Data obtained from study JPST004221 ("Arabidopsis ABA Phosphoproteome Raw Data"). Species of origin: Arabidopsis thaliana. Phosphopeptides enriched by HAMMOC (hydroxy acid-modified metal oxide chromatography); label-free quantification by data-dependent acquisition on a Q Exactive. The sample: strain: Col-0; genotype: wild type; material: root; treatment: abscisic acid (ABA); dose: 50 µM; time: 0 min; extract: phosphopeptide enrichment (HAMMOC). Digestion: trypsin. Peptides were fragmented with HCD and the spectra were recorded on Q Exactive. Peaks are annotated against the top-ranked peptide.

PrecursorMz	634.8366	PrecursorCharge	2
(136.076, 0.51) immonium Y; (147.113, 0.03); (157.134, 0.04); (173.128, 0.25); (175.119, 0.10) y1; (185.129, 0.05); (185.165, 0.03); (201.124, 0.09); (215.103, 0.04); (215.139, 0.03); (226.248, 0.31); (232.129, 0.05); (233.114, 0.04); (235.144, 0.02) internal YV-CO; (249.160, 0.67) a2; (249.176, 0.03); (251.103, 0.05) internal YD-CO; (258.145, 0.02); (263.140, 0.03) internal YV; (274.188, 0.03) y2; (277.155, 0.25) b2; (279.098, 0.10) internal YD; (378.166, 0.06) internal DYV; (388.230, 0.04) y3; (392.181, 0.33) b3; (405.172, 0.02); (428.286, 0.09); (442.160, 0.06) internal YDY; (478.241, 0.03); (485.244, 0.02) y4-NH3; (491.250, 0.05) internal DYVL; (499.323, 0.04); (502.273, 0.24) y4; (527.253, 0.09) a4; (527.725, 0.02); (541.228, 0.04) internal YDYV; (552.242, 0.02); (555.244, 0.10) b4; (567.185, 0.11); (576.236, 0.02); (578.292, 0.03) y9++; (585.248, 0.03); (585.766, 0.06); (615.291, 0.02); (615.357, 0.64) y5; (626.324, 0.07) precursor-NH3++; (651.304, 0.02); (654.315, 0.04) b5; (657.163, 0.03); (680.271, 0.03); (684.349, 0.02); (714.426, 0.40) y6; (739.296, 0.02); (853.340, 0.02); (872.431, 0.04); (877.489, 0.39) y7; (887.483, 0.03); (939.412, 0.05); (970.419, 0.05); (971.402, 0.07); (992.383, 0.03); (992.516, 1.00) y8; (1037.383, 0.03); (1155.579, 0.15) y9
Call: LYDYVLNNVR
Estimated confidence: high, 99%
Mods: none; Molecular formula: C58H89N15O17; Theoretical neutral mass: 1267.6561 Da; Bond coverage: 9 of 9; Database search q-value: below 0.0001; Order not fixed by the main ion series: none